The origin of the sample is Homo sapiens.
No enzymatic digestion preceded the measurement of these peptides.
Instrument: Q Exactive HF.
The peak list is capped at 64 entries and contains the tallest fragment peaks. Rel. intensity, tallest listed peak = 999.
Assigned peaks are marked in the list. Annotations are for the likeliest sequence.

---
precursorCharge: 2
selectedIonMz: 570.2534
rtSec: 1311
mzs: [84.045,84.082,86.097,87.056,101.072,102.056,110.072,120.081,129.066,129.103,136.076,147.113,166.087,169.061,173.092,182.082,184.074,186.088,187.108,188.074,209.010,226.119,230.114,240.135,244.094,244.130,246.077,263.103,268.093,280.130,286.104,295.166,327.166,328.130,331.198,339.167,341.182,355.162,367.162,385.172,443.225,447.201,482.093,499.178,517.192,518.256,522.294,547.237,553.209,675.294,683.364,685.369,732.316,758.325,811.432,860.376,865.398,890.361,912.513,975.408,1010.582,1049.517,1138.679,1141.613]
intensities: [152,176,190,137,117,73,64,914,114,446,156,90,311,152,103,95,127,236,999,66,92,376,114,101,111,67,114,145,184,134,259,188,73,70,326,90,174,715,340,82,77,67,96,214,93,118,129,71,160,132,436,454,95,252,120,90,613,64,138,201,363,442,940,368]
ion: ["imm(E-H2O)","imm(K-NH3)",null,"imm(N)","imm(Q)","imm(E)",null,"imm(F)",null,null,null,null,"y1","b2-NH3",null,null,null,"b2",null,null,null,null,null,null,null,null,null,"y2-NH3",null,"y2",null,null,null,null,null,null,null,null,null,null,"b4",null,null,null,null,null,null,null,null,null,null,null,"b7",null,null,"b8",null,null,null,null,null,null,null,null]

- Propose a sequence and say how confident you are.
  GQKESSDQNF (confidence 0.99)

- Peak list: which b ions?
  b2, b4, b7 and b8.

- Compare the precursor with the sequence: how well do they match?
  theoretical_mz=570.2518; error=+2.8 ppm.